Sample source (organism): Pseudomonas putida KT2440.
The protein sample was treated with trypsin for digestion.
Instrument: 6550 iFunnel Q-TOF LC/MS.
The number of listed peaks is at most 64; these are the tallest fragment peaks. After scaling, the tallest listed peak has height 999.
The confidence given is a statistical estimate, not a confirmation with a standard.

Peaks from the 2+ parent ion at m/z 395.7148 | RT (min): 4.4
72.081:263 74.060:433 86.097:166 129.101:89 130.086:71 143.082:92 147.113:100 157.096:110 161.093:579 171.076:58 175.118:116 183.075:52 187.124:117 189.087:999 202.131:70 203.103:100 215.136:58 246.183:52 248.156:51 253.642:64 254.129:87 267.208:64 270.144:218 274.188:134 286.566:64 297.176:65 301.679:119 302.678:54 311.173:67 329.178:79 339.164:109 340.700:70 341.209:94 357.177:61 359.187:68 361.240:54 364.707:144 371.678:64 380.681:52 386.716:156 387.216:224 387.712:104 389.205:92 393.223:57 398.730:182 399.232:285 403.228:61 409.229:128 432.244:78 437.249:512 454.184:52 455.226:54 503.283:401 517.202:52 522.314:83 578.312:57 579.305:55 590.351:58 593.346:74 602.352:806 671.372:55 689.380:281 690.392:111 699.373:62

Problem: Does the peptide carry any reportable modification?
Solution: None to report.

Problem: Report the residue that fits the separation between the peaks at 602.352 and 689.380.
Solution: Observed 87.028, residue mass 87.032, matched to serine (S).

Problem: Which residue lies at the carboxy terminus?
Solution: It is lysine (K).

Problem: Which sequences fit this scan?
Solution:
* TSVADAVK | 0.99

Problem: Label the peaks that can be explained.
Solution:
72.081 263 Imm-V
74.060 433 a1
86.097 166 ?
129.101 89 y1-H2O
130.086 71 y1-NH3
143.082 92 ?
147.113 100 y1
157.096 110 ?
161.093 579 a2
171.076 58 b2-H2O
175.118 116 ?
183.075 52 ?
187.124 117 ?
189.087 999 b2
202.131 70 ?
203.103 100 ?
215.136 58 ?
246.183 52 y2
248.156 51 ?
253.642 64 ?
254.129 87 ?
267.208 64 ?
270.144 218 b3-H2O
274.188 134 ?
286.566 64 ?
297.176 65 ?
301.679 119 y6++
302.678 54 ?
311.173 67 ?
329.178 79 ?
339.164 109 ?
340.700 70 ?
341.209 94 ?
357.177 61 int. VADA
359.187 68 b4
361.240 54 ?
364.707 144 ?
371.678 64 ?
380.681 52 ?
386.716 156 parent-H2O++
387.216 224 ?
387.712 104 ?
389.205 92 ?
393.223 57 ?
398.730 182 ?
399.232 285 ?
403.228 61 ?
409.229 128 ?
432.244 78 y4
437.249 512 ?
454.184 52 ?
455.226 54 ?
503.283 401 y5
517.202 52 ?
522.314 83 ?
578.312 57 ?
579.305 55 ?
590.351 58 ?
593.346 74 ?
602.352 806 y6
671.372 55 y7-H2O
689.380 281 y7
690.392 111 ?
699.373 62 ?

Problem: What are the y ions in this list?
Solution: y1, y2, y4, y5, y6 and y7.

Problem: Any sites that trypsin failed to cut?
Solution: Missed cleavages: none.